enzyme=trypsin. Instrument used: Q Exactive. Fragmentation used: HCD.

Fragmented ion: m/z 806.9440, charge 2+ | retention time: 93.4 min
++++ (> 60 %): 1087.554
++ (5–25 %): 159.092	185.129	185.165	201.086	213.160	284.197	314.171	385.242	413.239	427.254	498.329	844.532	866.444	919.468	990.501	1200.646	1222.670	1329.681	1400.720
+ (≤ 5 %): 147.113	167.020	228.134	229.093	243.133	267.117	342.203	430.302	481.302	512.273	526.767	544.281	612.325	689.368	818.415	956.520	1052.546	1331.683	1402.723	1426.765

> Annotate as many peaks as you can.
818.415 is y7 | 919.468 is y8 +T | 990.501 is y9 +A | 1087.554 is y10 +P | 544.281 is y10++ | 1200.646 is y11 +L | 1329.681 is y12 +E | 1400.720 is y13 +A | 213.160 is b2 +VL | 284.197 is b3 +A | 413.239 is b4 +E | 185.165 is a2 | 385.242 is a4 | 185.129 is int. LA | 201.086 is int. AE | 228.134 is int. VQ | 243.133 is int. EL | 314.171 is int. LAE | 342.203 is int. ELV | 427.254 is int. LAEL | 512.273 is int. PATEL

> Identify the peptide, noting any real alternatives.
VLAELPATELVQACR
Estimated confidence: 0.99